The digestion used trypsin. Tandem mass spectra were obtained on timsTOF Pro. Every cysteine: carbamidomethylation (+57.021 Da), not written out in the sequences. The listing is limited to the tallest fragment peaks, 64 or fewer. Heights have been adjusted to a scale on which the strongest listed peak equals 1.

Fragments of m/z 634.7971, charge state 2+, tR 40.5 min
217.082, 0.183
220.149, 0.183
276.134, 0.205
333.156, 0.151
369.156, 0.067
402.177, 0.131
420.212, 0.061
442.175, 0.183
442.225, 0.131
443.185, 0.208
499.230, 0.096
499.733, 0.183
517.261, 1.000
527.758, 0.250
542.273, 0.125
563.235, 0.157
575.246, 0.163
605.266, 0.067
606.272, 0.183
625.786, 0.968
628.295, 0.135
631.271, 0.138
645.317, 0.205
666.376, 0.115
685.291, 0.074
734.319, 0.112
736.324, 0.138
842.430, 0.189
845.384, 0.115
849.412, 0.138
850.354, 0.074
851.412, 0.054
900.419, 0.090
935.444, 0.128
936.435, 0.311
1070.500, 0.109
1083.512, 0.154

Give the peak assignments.
420.212: y4
517.261: y5
645.317: y6
849.412: y8
1083.512: y10
333.156: b3
936.435: b9
628.295: y6-17
402.177: b4-18
606.272: b6-18
734.319: b7-18
625.786: prec-18^2
276.134: internal FQ

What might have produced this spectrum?
QGFSGFQPSDAK (0.99)

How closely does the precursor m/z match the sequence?
Calculated m/z 634.7989 implies an error of -2.9 ppm.

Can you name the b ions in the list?
b3 and b9.